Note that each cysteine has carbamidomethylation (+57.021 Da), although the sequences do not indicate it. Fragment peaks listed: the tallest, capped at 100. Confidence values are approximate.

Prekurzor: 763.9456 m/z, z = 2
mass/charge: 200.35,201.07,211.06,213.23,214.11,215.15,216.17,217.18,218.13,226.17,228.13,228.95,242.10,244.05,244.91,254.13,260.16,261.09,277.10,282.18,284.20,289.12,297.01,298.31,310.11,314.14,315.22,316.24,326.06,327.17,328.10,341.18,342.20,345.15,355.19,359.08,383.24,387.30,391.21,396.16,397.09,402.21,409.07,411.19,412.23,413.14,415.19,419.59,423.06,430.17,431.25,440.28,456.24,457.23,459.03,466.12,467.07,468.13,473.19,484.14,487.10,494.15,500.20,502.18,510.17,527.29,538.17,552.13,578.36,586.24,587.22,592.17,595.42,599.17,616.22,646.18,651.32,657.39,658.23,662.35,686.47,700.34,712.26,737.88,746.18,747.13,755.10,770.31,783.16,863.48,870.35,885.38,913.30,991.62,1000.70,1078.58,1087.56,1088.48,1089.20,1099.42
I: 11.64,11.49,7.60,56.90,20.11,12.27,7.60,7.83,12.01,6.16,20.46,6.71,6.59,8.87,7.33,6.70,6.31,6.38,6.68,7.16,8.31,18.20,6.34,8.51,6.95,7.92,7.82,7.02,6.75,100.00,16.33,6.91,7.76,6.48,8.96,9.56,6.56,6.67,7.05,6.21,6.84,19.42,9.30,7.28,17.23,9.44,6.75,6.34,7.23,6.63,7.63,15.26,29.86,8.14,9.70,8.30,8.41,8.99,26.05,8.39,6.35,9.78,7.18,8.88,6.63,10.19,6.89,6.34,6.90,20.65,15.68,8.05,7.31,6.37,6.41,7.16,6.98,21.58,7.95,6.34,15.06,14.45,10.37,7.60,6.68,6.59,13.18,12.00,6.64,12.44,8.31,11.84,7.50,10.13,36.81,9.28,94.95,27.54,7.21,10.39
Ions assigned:
218.13	y2+ +AK
289.12	y3+ +A
402.21	y4+ +L
473.19	y5+ +A
586.24	y6+ +L
657.39	y7+ +A
885.38	y9+ +DL
1000.70	y10+ +D
1087.56	y11+ +S
213.23	b2+ +IV
327.17	b3+ +N
440.28	b4+ +L
527.29	b5+ +S
870.35	b8+ +DDL
201.07	y2-NH3+
456.24	y5-NH3+
310.11	b3-NH3+
510.17	b5-NH3+
412.23	a4+
755.10	precursor-H2O++
457.23	y5-NH3+ M+1
658.23	y7+ M+1
1088.48	y11+ M+1
Top candidate: IVNLSDDLALALAAK 99%
Calculated monoisotopic mass: 1525.8716 Da
Precursor mass error: +3.3 ppm
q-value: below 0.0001
Protein: DNA translocase SpoIIIE (spoIIIE, P21458)
Position in protein: 382-396
Organism: Bacillus subtilis
Order not shown by the fragments: I1-V2, D7-L8, A14-K15

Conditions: This sample is of Bacillus subtilis subsp. subtilis NCIB 3610 = ATCC 6051 = DSM 10 origin. Sample conditions: strain: NCIB 3610; material: pellicle biofilm cells; time: 28 h. The digesting enzyme was trypsin. The method of fragmentation was HCD. Low-resolution MS/MS; allow 0.5 m/z on fragment masses.